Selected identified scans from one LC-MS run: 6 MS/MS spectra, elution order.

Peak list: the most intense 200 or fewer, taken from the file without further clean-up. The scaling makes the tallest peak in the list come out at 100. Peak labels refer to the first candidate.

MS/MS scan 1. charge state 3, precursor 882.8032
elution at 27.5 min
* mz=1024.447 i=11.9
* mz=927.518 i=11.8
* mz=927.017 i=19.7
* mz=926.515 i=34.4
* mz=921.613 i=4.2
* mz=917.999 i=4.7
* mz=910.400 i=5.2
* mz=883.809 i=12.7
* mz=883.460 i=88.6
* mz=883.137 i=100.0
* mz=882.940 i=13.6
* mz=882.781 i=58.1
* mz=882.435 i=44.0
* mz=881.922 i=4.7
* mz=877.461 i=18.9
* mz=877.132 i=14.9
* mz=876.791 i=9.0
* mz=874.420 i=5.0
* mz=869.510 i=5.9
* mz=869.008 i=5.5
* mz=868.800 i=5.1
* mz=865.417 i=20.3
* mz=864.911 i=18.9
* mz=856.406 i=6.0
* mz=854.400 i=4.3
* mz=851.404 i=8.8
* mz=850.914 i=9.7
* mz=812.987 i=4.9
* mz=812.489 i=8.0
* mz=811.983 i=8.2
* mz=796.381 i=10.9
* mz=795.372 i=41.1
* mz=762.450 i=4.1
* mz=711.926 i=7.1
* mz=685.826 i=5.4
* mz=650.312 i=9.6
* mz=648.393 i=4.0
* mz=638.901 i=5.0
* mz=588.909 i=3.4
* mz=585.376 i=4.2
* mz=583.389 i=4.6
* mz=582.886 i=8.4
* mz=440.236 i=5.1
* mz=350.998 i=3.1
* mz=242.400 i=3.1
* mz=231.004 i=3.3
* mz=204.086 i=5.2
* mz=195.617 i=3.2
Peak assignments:
440.236  y4
795.372  y7
910.400  y8
1024.447  y9
854.400  y15++
582.886  b10++
711.926  b12++
762.450  b13++
811.983  b14++
869.008  b15++
926.515  b16++
917.999  b16-NH3++
876.791  precursor-H2O+++
583.389  b10++ iso1
796.381  y7 iso1
812.489  b14++ iso1
812.987  b14++ iso2
869.510  b15++ iso1
877.132  precursor-H2O+++ iso1
877.461  precursor-H2O+++ iso2
927.017  b16++ iso1
927.518  b16++ iso2
Top candidate: IPKRKKSTPKEETVNDPEEAGHR
Certainty: probable, 90%
Precursor neutral mass: 2645.388 Da
Order taken from the database: I1-T8, P9-K10, P17-E19, A20-R23

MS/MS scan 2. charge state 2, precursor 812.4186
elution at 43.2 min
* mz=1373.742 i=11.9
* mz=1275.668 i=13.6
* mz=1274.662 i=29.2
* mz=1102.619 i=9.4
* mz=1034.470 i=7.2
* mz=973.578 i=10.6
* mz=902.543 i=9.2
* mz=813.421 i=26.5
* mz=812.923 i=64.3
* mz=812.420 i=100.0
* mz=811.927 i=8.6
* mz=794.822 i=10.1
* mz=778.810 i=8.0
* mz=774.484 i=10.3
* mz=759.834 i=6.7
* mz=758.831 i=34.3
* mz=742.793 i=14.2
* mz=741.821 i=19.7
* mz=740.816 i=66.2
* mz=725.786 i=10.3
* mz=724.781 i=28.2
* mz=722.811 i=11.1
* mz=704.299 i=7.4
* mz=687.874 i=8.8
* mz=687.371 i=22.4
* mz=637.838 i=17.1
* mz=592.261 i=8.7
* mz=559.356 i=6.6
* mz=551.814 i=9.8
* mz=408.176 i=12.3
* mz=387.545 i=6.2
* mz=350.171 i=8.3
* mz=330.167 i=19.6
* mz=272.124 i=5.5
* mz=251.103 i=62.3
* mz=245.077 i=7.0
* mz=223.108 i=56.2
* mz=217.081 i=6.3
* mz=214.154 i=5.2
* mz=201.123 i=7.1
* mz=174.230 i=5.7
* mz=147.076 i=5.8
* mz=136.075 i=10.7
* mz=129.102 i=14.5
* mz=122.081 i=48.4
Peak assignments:
559.356  y5
774.484  y7
902.543  y8
973.578  y9
1102.619  y10
551.814  y10++
1274.662  y12
637.838  y12++
1373.742  y13
687.371  y13++
251.103  b2
350.171  b3
223.108  a2
812.420  precursor++
217.081  internal-DE-CO
245.077  internal-DE
272.124  internal-VGD
136.075  immonium Y
687.874  y13++ iso1
812.923  precursor++ iso1
813.421  precursor++ iso2
1275.668  y12 iso1
Top candidate: SYVGDEAQSKRGILT
Certainty: secure, 99%
Precursor neutral mass: 1622.823 Da
Order taken from the database: S1-Y2, G4-D5, S9-K10, R11-T15

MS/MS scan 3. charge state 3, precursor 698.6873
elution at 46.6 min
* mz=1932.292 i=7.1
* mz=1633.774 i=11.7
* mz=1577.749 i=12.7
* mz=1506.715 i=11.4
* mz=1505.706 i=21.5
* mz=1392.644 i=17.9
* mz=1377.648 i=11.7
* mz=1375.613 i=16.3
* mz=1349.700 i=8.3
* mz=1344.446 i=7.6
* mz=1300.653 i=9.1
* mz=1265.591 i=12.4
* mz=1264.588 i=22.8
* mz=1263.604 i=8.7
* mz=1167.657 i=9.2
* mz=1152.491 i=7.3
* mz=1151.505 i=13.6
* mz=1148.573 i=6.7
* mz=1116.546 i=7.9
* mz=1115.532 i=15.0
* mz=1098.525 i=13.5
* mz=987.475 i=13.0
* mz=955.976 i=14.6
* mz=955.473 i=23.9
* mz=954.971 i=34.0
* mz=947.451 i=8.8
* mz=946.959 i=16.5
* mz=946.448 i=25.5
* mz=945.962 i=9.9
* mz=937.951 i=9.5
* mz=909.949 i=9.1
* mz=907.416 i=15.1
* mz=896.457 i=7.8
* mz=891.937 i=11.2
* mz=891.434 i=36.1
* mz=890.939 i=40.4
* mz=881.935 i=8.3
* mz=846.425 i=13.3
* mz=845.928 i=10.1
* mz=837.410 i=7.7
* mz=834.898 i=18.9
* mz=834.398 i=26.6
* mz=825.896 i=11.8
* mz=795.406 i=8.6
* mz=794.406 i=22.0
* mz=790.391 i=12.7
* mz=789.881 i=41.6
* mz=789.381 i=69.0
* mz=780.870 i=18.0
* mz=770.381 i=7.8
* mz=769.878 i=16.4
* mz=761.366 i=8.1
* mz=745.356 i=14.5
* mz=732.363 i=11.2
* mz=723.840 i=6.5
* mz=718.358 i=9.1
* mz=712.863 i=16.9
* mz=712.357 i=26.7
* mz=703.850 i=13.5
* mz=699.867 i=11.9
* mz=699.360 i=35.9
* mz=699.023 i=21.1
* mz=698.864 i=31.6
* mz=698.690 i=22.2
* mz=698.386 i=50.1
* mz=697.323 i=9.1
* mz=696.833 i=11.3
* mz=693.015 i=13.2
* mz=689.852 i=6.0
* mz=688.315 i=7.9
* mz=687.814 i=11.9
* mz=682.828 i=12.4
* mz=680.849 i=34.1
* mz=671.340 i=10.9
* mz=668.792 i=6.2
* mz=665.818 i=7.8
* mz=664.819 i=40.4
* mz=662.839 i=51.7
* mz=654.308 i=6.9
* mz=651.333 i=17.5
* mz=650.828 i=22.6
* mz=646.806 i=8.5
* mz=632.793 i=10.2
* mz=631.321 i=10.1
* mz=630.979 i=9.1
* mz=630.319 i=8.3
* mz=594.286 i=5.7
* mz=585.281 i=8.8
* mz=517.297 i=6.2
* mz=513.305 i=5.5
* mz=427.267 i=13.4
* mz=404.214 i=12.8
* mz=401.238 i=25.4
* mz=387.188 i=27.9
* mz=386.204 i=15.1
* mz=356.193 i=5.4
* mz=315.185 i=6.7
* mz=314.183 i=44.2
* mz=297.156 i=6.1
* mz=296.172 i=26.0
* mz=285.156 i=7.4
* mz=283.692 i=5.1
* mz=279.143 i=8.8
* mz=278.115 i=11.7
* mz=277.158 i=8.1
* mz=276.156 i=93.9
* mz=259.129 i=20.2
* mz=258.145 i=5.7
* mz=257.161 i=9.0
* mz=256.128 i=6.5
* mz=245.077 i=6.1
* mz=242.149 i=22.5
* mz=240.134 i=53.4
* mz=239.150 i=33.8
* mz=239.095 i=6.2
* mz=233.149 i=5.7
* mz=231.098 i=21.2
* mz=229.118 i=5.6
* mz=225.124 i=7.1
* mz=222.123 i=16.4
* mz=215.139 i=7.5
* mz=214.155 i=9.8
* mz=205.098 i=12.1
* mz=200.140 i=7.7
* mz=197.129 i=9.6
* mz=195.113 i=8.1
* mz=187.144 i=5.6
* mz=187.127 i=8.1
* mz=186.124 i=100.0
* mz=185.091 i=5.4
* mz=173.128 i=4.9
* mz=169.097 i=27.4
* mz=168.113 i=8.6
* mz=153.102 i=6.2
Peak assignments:
276.156  y2
404.214  y3
517.297  y4
794.406  y6
712.357  y12++
769.878  y13++
834.398  y14++
890.939  y15++
954.971  y16++
186.124  b2
314.183  b3
427.267  b4
671.340  b6
1300.653  b12
650.828  b12++
732.363  b13++
1577.749  b14
789.381  b14++
845.928  b15++
909.949  b16++
258.145  y2-H2O
259.129  y2-NH3
386.204  y3-H2O
387.188  y3-NH3
703.850  y12-NH3++
761.366  y13-NH3++
881.935  y15-H2O++
945.962  y16-H2O++
946.448  y16-NH3++
168.113  b2-H2O
169.097  b2-NH3
296.172  b3-H2O
297.156  b3-NH3
654.308  b6-NH3
723.840  b13-NH3++
780.870  b14-NH3++
837.410  b15-NH3++
693.015  precursor-NH3+++
698.690  precursor+++
187.144  internal-TL-CO
197.129  internal-TL-H2O
214.155  internal-QL-CO
215.139  internal-TL
242.149  internal-QL
245.077  internal-ED
257.161  internal-KQ
278.115  internal-YN
356.193  internal-NIQ
187.127  b2 iso1
277.158  y2 iso1
315.185  b3 iso1
651.333  b12++ iso1
699.023  precursor+++ iso1
699.360  precursor+++ iso2
712.863  y12++ iso1
770.381  y13++ iso1
789.881  b14++ iso1
795.406  y6 iso1
834.898  y14++ iso1
846.425  b15++ iso1
891.434  y15++ iso1
891.937  y15++ iso2
955.473  y16++ iso1
955.976  y16++ iso2
Top candidate: GKQLEDGRTLSDYNIQKE
Certainty: secure, 99%
Precursor neutral mass: 2093.040 Da
Order taken from the database: G1-K2, G7-D12, K17-E18

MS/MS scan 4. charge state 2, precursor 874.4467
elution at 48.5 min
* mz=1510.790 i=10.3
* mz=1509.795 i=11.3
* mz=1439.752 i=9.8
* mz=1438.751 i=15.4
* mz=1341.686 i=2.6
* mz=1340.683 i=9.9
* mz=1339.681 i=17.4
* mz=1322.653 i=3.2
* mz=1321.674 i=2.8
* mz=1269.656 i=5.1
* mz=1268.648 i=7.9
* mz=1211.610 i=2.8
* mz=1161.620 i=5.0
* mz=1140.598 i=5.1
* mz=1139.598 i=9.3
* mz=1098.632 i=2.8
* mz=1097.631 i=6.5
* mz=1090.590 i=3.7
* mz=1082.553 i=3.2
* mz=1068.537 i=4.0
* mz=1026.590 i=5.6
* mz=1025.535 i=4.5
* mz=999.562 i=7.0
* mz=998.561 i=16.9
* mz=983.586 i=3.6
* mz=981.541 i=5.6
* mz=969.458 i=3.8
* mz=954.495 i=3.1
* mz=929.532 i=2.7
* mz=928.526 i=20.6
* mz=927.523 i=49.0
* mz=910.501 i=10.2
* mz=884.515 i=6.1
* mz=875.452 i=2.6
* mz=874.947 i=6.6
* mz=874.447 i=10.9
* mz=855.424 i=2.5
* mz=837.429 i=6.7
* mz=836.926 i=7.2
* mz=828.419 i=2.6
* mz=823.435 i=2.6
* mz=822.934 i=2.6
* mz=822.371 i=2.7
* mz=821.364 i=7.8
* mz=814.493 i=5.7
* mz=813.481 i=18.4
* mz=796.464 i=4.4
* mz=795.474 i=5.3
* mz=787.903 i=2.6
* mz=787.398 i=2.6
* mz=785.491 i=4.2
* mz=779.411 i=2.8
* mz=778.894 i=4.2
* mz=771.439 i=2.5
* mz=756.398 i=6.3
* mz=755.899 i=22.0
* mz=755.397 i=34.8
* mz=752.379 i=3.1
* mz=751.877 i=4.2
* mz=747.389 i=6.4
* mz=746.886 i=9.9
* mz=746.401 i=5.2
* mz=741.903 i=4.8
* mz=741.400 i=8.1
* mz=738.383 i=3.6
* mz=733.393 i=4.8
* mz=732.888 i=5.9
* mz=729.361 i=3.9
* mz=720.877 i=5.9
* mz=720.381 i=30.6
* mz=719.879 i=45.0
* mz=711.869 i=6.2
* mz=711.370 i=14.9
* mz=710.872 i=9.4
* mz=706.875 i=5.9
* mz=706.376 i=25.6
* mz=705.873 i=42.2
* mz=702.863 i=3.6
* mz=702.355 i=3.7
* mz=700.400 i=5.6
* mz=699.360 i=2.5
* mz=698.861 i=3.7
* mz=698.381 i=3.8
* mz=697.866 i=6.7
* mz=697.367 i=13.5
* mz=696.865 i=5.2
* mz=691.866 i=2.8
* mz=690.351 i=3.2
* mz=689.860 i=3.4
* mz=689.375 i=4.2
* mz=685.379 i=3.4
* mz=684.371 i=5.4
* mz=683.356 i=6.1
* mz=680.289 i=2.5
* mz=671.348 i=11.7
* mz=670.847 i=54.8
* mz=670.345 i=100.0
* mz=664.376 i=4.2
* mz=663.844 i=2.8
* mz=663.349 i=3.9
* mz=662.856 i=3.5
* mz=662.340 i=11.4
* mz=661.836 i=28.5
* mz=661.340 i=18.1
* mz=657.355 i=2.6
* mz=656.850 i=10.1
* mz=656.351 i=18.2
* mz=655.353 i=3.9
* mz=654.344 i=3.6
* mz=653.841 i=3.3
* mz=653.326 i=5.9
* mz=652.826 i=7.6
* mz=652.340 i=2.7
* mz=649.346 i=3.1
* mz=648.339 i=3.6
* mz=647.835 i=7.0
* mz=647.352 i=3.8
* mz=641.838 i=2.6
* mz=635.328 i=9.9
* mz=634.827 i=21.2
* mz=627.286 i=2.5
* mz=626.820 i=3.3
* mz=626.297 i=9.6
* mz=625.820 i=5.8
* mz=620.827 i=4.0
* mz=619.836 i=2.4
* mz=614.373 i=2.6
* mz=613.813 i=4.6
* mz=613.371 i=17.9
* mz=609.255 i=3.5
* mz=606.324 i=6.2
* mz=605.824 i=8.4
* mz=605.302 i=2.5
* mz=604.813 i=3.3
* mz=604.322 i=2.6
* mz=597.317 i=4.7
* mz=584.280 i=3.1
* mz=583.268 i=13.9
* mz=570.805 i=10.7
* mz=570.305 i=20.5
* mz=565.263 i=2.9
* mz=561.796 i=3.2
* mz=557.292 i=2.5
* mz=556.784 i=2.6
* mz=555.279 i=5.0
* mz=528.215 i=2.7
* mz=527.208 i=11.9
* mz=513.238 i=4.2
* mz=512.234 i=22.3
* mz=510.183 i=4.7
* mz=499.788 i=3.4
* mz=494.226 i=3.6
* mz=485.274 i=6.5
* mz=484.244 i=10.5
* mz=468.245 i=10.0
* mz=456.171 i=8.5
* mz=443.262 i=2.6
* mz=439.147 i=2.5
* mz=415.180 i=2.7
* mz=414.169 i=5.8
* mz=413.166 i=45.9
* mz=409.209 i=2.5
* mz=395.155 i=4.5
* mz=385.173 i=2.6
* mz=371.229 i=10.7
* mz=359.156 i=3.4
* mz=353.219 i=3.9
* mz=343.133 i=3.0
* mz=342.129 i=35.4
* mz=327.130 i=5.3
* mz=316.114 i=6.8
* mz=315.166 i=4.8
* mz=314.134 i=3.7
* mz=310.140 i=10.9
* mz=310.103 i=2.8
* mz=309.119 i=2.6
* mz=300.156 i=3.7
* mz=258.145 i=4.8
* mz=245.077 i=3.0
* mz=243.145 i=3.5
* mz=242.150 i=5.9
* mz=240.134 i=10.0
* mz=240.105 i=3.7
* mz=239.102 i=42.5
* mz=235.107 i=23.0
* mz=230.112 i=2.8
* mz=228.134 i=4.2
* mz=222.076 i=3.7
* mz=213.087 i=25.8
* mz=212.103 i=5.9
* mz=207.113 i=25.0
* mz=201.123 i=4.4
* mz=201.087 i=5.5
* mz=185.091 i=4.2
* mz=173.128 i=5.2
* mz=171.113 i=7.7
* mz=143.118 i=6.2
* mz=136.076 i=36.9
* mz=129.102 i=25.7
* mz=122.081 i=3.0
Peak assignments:
239.102  y2
310.140  y3
409.209  y4
821.364  y8
258.145  b2
371.229  b3
485.274  b4
613.371  b5
700.400  b6
813.481  b7
927.523  b8
1139.598  b10
570.305  b10++
1268.648  b11
634.827  b11++
1339.681  b12
670.345  b12++
1438.751  b13
719.879  b13++
1509.795  b14
755.397  b14++
836.926  b15++
240.134  b2-H2O
353.219  b3-H2O
468.245  b4-NH3
795.474  b7-H2O
796.464  b7-NH3
910.501  b8-NH3
561.796  b10-NH3++
625.820  b11-H2O++
1321.674  b12-H2O
1322.653  b12-NH3
661.340  b12-H2O++
661.836  b12-NH3++
710.872  b13-H2O++
711.370  b13-NH3++
746.401  b14-H2O++
746.886  b14-NH3++
828.419  b15-NH3++
785.491  a7
874.447  precursor++
143.118  internal-AV-CO
171.113  internal-AV
173.128  internal-SI-CO
185.091  internal-PD-CO
201.087  internal-EA
201.123  internal-SI
207.113  internal-AY-CO
212.103  internal-NP
213.087  internal-PD
228.134  internal-LN
235.107  internal-AY
242.150  internal-AVA
243.145  internal-NK
245.077  internal-DE
300.156  internal-EAV
315.166  internal-SIN
316.114  internal-DEA
327.130  internal-NPD
342.129  internal-PDE
413.166  internal-PDEA
415.180  internal-DEAV
443.262  internal-LNKS
456.171  internal-NPDE
512.234  internal-PDEAV
583.268  internal-PDEAVA
136.076  immonium Y
240.105  y2 iso1
343.133  internal-PDE iso1
414.169  internal-PDEA iso1
513.238  internal-PDEAV iso1
570.805  b10++ iso1
614.373  b5 iso1
635.328  b11++ iso1
662.340  b12-NH3++ iso1
670.847  b12++ iso1
671.348  b12++ iso2
711.869  b13-NH3++ iso1
720.381  b13++ iso1
720.877  b13++ iso2
747.389  b14-NH3++ iso1
755.899  b14++ iso1
756.398  b14++ iso2
822.371  y8 iso1
837.429  b15++ iso1
874.947  precursor++ iso1
875.452  precursor++ iso2
928.526  b8 iso1
929.532  b8 iso2
1140.598  b10 iso1
1269.656  b11 iso1
1340.683  b12 iso1
1341.686  b12 iso2
1439.752  b13 iso1
1510.790  b14 iso1
Top candidate: KELNKSINPDEAVAYG
Certainty: secure, 99%
Precursor neutral mass: 1746.879 Da
Order taken from the database: K1-E2, P9-D10

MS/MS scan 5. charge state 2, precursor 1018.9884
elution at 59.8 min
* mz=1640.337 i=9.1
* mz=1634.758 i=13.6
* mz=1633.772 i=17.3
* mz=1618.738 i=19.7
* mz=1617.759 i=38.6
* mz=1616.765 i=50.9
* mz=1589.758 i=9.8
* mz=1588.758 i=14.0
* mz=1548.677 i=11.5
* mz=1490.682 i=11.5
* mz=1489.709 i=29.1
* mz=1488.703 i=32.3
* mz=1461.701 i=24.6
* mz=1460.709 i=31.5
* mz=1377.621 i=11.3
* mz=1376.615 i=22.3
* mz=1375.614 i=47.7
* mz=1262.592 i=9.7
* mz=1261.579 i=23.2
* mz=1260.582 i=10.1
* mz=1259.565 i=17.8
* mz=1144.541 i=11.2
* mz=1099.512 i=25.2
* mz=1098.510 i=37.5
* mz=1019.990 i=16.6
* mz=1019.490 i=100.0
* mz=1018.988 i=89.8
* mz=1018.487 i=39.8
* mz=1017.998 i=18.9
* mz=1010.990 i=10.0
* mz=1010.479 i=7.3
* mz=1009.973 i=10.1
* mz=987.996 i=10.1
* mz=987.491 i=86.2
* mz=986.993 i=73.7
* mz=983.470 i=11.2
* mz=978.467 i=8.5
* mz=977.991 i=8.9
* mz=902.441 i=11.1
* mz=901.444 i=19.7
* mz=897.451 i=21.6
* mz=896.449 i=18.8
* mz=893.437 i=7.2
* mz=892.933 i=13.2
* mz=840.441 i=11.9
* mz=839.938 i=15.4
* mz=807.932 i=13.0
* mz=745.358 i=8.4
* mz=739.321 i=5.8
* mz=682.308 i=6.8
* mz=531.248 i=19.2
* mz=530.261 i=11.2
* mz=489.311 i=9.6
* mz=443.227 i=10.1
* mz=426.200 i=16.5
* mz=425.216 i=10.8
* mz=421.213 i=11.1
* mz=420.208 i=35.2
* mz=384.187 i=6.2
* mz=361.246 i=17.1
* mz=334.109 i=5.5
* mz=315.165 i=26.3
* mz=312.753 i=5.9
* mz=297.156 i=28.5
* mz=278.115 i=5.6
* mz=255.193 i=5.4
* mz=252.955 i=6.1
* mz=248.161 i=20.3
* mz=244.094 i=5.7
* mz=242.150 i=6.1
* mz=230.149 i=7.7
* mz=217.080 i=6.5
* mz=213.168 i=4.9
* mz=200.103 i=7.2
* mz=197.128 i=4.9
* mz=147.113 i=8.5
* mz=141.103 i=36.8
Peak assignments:
147.113  y1
248.161  y2
361.246  y3
489.311  y4
839.938  y15++
897.451  y16++
244.094  b2
1144.541  b10
1259.565  b11
739.321  b13++
1548.677  b14
230.149  y2-H2O
807.932  y15-CH4SO++
986.993  precursor-CH4SO++
1009.973  precursor-H2O++
1018.988  precursor++
840.441  y15++ iso1
987.491  precursor-CH4SO++ iso1
987.996  precursor-CH4SO++ iso2
1010.479  precursor-H2O++ iso1
1019.490  precursor++ iso1
1019.990  precursor++ iso2
Top candidate: NEDLRSWTAADM[+15.9949]AAQITK
Certainty: secure, 99%
Precursor neutral mass: 2035.962 Da
Order taken from the database: N1-E2, L4-A10, M12-A13

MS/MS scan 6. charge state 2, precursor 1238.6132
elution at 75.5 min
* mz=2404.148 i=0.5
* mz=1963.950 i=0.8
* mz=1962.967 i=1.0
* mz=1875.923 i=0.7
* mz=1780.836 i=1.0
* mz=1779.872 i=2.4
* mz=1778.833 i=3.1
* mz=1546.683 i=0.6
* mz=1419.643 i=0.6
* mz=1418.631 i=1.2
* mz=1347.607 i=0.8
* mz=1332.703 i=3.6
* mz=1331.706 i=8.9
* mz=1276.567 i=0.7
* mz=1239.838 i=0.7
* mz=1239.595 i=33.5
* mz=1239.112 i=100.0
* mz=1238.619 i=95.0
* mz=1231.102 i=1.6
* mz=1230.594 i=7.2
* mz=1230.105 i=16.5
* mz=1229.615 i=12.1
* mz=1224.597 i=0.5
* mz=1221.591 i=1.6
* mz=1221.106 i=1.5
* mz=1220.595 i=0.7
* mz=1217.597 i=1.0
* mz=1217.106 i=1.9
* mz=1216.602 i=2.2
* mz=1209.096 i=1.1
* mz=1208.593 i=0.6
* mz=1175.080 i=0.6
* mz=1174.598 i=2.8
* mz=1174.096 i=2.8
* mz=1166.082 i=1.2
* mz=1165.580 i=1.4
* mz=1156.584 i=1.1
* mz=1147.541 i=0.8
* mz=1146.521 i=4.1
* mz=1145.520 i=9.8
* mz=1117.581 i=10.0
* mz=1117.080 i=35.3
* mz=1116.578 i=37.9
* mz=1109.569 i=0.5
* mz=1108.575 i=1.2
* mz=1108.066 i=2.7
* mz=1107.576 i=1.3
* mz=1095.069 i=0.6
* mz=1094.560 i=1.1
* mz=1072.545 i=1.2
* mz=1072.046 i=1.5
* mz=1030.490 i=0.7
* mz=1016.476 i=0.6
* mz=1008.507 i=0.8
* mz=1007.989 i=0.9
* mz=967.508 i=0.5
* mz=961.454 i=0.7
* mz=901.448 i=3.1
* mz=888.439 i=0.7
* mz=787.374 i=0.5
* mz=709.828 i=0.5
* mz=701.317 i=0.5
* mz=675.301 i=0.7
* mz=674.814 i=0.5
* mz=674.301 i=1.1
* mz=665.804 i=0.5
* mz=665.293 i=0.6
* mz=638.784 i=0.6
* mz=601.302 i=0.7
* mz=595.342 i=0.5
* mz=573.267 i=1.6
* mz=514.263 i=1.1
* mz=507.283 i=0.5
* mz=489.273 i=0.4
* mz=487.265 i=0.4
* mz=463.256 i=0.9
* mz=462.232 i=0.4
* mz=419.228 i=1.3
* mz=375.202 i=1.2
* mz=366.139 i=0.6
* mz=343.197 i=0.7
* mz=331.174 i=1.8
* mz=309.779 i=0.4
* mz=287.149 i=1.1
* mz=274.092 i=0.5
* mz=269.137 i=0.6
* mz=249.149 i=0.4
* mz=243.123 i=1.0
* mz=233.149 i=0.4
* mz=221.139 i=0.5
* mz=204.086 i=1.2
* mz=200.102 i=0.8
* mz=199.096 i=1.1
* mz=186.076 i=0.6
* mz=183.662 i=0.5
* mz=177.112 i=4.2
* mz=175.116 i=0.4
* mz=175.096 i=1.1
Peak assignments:
462.232  y3
1331.706  y11
1875.923  y16
1962.967  y17
1116.578  y19++
1174.096  y20++
514.263  b4
601.302  b5
787.374  b6
1030.490  b9
1145.520  b10
573.267  b10++
1007.989  b18++
1072.046  b19++
1107.576  y19-H2O++
1108.066  y19-NH3++
1165.580  y20-NH3++
1156.584  b20-NH3++
1229.615  precursor-H2O++
1238.619  precursor++
200.102  internal-AQ
343.197  internal-QIT
1072.545  b19++ iso1
1108.575  y19-NH3++ iso1
1117.080  y19++ iso1
1117.581  y19++ iso2
1146.521  b10 iso1
1166.082  y20-NH3++ iso1
1174.598  y20++ iso1
1239.112  precursor++ iso1
1332.703  y11 iso1
Top candidate: EDLRSWTAADTAAQITQRKWE
Certainty: probable, 90%
Precursor neutral mass: 2475.212 Da
Order taken from the database: L3-R4, T7-A9, T11-R18, W20-E21

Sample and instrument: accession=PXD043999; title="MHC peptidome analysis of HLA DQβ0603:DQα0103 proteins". Organism of origin: Homo sapiens. HLA class II DQB1*06:03:DQA1*01:03 proteins were purified from two EBV-transformed B cell lines and their bound peptides were identified by LC-MS/MS. The question is which HLA class I derived peptides are presented, in a line strongly reactive to a patient serum versus a weakly reactive one. Recorded for this sample: material: EBV-transformed B cell line, HLA-DQ peptidome. The spectra come from peptides that were not subjected to protease digestion. MS instrument: Q Exactive | fragmentation: HCD.